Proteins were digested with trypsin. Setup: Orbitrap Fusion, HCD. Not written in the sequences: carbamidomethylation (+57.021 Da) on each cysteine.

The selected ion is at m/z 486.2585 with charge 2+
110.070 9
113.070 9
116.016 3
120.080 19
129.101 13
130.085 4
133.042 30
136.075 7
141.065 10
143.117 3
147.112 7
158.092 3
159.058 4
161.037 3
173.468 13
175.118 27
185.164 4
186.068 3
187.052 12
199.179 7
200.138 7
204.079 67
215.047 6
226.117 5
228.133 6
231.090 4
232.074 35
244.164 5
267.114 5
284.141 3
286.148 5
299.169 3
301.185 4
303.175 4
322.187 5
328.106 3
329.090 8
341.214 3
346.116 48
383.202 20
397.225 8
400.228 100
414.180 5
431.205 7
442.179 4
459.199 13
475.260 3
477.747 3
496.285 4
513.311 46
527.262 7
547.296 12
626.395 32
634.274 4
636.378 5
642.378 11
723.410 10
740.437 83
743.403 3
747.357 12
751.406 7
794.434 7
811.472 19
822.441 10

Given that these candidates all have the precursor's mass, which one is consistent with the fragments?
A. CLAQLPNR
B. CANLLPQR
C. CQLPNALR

Answer: B

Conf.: 0.99
Peak assignments: [(133.042, "a1"), (158.092, "y1-NH3"), (175.118, "y1"), (200.138, "internal NL-CO"), (204.079, "a2"), (226.117, "internal PQ"), (228.133, "internal NL"), (232.074, "b2"), (286.148, "y2-NH3"), (299.169, "internal ANL"), (303.175, "y2"), (328.106, "b3-H2O"), (329.090, "b3-NH3"), (341.214, "internal NLL"), (346.116, "b3"), (383.202, "y3-NH3"), (400.228, "y3"), (431.205, "a4"), (459.199, "b4"), (477.747, "parent-NH3²⁺"), (496.285, "y4-NH3"), (513.311, "y4"), (626.395, "y5"), (723.410, "y6-NH3"), (740.437, "y6"), (811.472, "y7")]